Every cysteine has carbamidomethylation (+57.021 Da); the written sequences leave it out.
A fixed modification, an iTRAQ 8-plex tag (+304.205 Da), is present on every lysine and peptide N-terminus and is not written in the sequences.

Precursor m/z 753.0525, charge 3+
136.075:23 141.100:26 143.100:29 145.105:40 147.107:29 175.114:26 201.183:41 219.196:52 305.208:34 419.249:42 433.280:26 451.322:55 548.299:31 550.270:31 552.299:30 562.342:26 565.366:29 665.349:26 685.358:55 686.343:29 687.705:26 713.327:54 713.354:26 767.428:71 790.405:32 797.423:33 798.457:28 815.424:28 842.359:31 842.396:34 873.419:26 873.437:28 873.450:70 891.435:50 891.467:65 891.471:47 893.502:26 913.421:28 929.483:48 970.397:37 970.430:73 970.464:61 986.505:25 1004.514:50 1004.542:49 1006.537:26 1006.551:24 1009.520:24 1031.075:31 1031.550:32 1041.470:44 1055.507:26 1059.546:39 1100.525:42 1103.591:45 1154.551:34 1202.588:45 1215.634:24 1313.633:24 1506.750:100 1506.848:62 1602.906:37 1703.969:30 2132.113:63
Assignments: 550.270: y6, 713.327: y7, 842.359: y8, 913.421: y9, 970.430: y10, 1041.470: y11, 1154.551: y12, 419.249: b1, 790.405: b5, 891.435: b6, 1004.542: b7, 1103.591: b8, 873.437: b6-H2O, 986.505: b7-H2O, 136.075: Imm-Y
Interpretation: NAGQDTIVLAGAEYGSGSSR
Match probability: 0.90
Modified residues: only the fixed ones | Molecular formula: C87[13C]7H153N28[15N]O35 | Bonds covered: 11 of 19 | Precursor neutral mass: 2256.136 Da | Order taken from the database: A2-D5, G15-R20

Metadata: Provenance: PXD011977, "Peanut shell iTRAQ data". The sample was obtained from Arachis hypogaea. enzyme=trypsin. Instrument of acquisition: TripleTOF 5600.